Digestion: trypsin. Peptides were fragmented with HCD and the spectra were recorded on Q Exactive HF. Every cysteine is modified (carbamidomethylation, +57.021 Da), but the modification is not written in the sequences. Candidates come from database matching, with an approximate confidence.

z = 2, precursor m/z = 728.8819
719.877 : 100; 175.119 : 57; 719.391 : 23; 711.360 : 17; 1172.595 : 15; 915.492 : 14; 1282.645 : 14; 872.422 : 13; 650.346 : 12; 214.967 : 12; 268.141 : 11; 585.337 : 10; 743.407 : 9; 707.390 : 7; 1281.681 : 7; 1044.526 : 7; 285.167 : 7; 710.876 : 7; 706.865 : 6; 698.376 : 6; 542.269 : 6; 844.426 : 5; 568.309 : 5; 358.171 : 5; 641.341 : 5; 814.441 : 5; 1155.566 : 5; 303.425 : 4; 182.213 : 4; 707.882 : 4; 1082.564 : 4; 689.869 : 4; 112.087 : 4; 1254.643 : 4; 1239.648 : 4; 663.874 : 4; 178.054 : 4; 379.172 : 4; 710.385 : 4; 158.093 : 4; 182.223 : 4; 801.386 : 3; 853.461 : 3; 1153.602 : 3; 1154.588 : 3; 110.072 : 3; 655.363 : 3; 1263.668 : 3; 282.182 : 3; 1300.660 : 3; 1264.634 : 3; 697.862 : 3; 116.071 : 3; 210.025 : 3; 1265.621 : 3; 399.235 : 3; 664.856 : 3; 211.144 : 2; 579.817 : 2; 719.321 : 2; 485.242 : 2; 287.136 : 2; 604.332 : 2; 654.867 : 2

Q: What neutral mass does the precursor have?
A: In daltons, 1455.749, from (m/z − 1.00728) × 2.

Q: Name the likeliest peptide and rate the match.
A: QRQETASAPLAER
Chance of being right: 99%

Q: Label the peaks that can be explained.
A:
- y_1, 175.119
- y_5, 585.337
- y_7, 743.407
- y_8, 814.441
- y_9, 915.492
- y_10, 1044.526
- y_11, 1172.595
- y_12^2, 664.856
- b_2, 285.167
- b_4, 542.269
- b_7, 801.386
- b_8, 872.422
- b_9^2, 485.242
- b_10, 1082.564
- b_11, 1153.602
- b_12, 1282.645
- y_1-17, 158.093
- y_2-17, 287.136
- y_3-17, 358.171
- y_5-17, 568.309
- y_11-18, 1154.588
- y_11-17, 1155.566
- b_2-17, 268.141
- b_12-18, 1264.634
- b_12-17, 1265.621
- a_8, 844.426
- a_12, 1254.643
- precursor-18^2, 719.877
- int(PL), 211.144
- int(APL), 282.182
- Imm-R-17, 112.087

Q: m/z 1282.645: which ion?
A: Ion: b_12. m/z: 1282.645. Corresponds to the first 12 residues (QRQETASAPLAE), charge 1+.

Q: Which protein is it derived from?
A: Replication-associated recombination protein A (rarA, A0A0S4KUE5), residues 16 to 28.

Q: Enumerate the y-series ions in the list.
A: y1, y5, y7, y8, y9, y10, y11 and y12.